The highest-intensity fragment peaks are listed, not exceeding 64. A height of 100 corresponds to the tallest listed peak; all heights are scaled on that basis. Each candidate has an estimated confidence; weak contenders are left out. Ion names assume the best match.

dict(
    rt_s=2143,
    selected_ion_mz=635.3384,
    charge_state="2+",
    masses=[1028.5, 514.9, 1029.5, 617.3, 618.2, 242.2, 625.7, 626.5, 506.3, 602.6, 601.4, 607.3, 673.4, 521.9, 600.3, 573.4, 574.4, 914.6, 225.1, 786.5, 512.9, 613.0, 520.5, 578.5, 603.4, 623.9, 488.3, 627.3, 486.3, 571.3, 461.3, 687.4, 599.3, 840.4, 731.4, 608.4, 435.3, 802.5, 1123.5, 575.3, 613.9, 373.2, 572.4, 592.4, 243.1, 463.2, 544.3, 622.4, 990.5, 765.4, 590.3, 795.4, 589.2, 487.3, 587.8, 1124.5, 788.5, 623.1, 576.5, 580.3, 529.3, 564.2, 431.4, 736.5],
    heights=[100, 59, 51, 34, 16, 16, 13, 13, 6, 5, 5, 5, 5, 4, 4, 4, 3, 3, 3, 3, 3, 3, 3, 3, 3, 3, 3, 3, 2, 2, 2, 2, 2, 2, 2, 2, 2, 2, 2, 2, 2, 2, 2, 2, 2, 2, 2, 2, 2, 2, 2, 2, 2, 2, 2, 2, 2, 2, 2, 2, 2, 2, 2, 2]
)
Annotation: y7 at 731.4 | y8 at 802.5 | y10 at 1028.5 | y10^2 at 514.9 | b2 at 242.2 | b11 at 1123.5 | b2-17 at 225.1 | y10 M+1 at 1029.5 | b11 M+1 at 1124.5
Top candidate: LQPEAEAAEALK
Probability correct: 99%
Modified residues: none
Cleavages seen: 4 of 11
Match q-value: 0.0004
Protein match: Uncharacterized protein (CHLRE_12g522000v5, A0A2K3D457)

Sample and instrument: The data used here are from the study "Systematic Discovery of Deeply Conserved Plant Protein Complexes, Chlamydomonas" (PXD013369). Organism(s): Chlamydomonas reinhardtii. Conditions of this sample: run type: fraction series; material: whole cells; fraction: 50. Protease for the digest: trypsin. The fragmentation method was CID. Low-resolution MS/MS; allow 0.5 m/z on fragment masses.